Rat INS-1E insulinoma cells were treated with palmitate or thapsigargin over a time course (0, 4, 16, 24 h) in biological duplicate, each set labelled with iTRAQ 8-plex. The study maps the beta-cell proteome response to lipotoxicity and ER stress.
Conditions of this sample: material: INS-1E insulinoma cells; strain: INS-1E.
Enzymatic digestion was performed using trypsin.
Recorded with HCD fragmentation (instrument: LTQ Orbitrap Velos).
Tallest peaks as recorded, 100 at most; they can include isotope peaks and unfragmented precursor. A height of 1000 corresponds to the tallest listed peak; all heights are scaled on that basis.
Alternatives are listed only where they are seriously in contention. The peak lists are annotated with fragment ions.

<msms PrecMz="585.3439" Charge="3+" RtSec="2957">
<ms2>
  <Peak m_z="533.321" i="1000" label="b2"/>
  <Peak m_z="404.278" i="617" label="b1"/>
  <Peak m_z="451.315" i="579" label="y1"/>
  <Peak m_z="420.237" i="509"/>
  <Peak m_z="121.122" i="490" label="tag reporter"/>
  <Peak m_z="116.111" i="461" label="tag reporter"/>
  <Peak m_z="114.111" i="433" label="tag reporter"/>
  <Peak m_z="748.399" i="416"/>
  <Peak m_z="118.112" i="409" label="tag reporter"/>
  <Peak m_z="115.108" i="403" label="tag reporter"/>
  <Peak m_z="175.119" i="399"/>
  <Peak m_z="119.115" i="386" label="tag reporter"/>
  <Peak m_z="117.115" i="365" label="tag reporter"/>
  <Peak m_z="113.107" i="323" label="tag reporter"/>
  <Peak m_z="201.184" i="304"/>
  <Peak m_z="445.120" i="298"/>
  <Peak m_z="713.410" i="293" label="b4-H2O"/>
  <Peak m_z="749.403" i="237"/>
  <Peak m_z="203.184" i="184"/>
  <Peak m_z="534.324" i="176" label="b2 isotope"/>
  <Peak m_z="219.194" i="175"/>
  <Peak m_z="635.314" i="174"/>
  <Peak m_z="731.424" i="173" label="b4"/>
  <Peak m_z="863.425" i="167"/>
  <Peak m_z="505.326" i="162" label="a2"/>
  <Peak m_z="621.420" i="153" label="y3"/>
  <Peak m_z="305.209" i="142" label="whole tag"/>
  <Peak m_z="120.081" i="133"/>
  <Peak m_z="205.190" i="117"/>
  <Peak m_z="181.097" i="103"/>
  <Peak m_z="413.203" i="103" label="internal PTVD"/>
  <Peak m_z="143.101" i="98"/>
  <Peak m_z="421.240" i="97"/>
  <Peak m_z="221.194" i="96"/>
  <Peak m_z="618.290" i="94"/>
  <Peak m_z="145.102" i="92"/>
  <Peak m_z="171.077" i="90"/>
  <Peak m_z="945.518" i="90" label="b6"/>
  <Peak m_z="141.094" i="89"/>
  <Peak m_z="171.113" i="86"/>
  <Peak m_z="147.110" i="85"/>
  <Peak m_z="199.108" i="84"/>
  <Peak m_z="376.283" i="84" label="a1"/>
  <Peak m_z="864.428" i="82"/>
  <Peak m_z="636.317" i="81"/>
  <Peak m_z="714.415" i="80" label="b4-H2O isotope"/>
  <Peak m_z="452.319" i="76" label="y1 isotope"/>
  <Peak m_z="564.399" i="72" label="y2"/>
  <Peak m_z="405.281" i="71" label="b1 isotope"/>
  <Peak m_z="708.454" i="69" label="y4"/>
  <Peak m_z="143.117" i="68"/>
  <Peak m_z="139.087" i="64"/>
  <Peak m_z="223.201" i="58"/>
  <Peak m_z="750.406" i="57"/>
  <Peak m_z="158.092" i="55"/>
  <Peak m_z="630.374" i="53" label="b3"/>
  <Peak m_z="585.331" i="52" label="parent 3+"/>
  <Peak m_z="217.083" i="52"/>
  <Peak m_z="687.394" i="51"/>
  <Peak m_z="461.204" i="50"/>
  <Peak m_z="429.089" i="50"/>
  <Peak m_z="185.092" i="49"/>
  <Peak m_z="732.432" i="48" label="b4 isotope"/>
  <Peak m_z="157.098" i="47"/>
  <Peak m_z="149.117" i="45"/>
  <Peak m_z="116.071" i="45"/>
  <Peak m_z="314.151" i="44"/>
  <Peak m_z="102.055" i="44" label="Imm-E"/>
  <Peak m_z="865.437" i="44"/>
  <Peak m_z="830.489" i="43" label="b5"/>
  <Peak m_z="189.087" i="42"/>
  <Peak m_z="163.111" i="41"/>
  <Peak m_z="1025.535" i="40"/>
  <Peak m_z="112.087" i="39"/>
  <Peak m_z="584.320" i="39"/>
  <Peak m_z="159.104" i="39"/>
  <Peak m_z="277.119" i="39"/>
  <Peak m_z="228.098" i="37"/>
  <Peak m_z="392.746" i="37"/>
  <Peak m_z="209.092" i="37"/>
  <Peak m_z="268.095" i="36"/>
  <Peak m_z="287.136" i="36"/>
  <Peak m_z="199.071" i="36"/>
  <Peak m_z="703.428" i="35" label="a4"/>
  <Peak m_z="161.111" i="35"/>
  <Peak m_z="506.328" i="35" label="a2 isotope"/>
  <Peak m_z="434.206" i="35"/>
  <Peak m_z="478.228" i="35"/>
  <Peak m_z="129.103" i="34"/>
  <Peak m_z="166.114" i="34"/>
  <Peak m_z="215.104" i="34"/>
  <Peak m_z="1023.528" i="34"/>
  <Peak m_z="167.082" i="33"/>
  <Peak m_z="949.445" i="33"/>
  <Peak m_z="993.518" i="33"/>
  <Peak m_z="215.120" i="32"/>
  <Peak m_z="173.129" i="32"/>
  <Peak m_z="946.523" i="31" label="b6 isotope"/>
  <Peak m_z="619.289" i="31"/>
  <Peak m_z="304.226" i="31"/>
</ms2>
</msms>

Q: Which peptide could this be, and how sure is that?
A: (itraq8)-VEPTVDTSGIK(itraq8)
Conf.: 0.99